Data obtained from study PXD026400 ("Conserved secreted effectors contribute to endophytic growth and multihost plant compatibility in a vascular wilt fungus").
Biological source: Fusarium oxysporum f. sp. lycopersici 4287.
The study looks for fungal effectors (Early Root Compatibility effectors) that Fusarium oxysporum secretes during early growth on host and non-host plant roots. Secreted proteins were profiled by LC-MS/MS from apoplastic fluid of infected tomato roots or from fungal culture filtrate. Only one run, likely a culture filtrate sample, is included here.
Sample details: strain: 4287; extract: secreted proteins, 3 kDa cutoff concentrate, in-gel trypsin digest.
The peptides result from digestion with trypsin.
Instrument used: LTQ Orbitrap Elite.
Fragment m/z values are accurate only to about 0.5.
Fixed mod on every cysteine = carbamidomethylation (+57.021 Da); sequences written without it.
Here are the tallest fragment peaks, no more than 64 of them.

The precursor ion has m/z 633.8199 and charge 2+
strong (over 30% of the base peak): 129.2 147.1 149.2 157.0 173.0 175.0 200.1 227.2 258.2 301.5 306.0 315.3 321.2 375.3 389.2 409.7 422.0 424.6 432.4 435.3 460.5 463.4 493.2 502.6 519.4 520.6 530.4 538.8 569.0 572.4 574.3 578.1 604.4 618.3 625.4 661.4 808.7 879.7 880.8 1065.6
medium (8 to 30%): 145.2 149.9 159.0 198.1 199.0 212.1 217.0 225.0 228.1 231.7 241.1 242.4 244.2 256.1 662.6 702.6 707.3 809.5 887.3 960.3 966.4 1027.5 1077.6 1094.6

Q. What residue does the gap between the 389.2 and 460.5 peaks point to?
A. Subtraction gives 71.3, which matches the residue mass of alanine (A) (71.0).

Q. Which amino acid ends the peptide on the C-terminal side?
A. Lysine, K.

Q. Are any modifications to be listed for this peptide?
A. No modification to report.

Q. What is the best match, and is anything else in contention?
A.
1. TAQSAFSNALEK (prob. 99%)

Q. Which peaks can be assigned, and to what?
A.
147.1  y1
389.2  y3
460.5  y4
574.3  y5
661.4  y6
808.7  y7
879.7  y8
966.4  y9
1094.6  y10
173.0  b2
129.2  y1-H2O
1077.6  y10-NH3
145.2  a2
662.6  y6 isotope
809.5  y7 isotope

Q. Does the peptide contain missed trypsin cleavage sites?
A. None present.

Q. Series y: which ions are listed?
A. y1, y3, y4, y5, y6, y7, y8, y9 and y10.